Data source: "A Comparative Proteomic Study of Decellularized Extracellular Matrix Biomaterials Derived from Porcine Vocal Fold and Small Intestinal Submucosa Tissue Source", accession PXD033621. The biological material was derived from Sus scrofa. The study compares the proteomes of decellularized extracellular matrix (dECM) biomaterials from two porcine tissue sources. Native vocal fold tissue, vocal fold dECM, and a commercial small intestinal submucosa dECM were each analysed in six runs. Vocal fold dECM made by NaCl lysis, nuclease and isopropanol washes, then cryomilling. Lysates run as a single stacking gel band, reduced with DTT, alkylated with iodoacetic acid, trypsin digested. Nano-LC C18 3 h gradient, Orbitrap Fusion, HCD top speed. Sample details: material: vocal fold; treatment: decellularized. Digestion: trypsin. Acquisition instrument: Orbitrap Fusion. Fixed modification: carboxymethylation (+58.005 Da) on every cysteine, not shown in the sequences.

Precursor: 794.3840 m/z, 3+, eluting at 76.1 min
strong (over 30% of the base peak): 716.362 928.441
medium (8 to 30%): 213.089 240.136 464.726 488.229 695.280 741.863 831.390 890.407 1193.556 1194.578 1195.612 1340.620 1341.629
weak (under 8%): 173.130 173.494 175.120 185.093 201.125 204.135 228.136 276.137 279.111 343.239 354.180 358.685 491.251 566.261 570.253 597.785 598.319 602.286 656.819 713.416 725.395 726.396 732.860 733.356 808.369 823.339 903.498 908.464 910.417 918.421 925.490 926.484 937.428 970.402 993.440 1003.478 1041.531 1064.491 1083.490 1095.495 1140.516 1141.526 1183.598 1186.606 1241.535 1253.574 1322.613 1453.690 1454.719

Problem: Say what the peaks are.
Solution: 491.251: y4, 716.362: y6 +PQ, 358.685: y6++, 831.390: y7 +D, 928.441: y8 +P, 464.726: y8++, 1041.531: y9 +I, 1141.526: y19++, 201.125: b2 +VT, 903.498: b8, 1193.556: b10 +CE, 1340.620: b11 +F, 1453.690: b12 +I, 602.286: y5-NH3, 910.417: y8-H2O, 240.136: b3-H2O, 1322.613: b11-H2O, 937.428: b16-NH3++, 173.130: a2, 185.093: internal PD-CO, 213.089: internal PD, 276.137: internal FQ, 354.180: internal PQQ, 566.261: internal PDPQQ, 570.253: internal PQQSE, 1341.629: b11 isotope

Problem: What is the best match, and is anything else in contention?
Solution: {"VTGLFQKECEFIPDPQQSEK": 0.99}

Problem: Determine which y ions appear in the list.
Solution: y4, y6, y7, y8, y9 and y19.

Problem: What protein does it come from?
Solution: Calcium-activated chloride channel regulator 1 (CLCA1, Q9TUB5), residues 215 to 234 (shared; other genes: 5).

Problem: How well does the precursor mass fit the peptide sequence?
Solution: Calculation gives m/z 794.3825, hence an error of +1.9 ppm.

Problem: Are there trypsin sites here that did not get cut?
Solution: Total missed: 1 (after K7).